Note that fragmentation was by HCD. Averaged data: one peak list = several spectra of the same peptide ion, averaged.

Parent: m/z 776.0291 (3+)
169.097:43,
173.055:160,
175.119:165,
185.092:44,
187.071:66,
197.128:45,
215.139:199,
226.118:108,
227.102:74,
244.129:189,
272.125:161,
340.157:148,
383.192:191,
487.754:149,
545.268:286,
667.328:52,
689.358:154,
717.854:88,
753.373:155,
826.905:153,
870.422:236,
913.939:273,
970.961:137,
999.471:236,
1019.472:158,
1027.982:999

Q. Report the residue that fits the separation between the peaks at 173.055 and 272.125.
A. They sit 99.070 apart, and that matches valine (V) (residue mass 99.068).

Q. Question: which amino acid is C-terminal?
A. Arginine (R).

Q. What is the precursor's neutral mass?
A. The m/z less the proton mass (1.00728), all multiplied by 3, is 2325.065 Da.

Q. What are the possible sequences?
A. DGVGGNSSFATMIDREPTQTSR
Reliability: secure, 99%

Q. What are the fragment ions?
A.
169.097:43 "?",
173.055:160 "b2",
175.119:165 "y1",
185.092:44 "?",
187.071:66 "?",
197.128:45 "?",
215.139:199 "?",
226.118:108 "?",
227.102:74 "int EP",
244.129:189 "a3",
272.125:161 "b3",
340.157:148 "?",
383.192:191 "?",
487.754:149 "y8++",
545.268:286 "y9++",
667.328:52 "y11++",
689.358:154 "y6",
717.854:88 "y12++",
753.373:155 "y13++",
826.905:153 "y14++",
870.422:236 "y15++",
913.939:273 "y16++",
970.961:137 "y17++",
999.471:236 "y18++",
1019.472:158 "y19-NH3++",
1027.982:999 "y19++"

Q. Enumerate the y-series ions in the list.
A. y1, y6, y8, y9, y11, y12, y13, y14, y15, y16, y17, y18 and y19.